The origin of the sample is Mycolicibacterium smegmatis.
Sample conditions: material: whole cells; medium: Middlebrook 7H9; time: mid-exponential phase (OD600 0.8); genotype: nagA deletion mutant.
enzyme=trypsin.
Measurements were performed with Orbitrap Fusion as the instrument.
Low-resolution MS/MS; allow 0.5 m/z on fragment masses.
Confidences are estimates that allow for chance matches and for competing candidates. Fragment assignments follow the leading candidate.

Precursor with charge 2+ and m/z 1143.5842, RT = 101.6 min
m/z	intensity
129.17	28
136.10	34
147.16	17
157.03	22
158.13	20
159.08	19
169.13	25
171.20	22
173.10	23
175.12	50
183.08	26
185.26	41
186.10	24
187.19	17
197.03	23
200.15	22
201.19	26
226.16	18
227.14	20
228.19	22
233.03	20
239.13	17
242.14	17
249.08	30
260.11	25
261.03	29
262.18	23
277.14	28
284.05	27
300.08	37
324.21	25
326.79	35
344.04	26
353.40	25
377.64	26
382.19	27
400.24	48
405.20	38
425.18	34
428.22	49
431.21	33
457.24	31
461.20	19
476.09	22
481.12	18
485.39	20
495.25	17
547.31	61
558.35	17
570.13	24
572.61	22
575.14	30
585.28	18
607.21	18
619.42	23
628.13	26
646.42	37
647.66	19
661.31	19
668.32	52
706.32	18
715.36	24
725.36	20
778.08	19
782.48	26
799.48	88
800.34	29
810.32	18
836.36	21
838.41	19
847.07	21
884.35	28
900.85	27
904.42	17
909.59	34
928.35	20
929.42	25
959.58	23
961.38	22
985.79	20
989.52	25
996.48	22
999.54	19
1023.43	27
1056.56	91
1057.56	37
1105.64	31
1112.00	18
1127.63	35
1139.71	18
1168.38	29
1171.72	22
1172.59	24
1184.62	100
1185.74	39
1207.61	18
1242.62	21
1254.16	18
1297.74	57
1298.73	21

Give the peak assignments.
175.12	y1
262.18	y2
799.48	y7
999.54	y9
1056.56	y10
1127.63	y11
1184.62	y12
1297.74	y13
277.14	b2
405.20	b3
476.09	b4
547.31	b5
646.42	b6
989.52	b9
782.48	y7-NH3
249.08	a2
800.34	y7+i
1057.56	y10+i
1185.74	y12+i
1298.73	y13+i

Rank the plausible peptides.
FEQAAVDEVLGAGAEPVEVLSR (firm, 99%)

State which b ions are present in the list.
b2, b3, b4, b5, b6 and b9.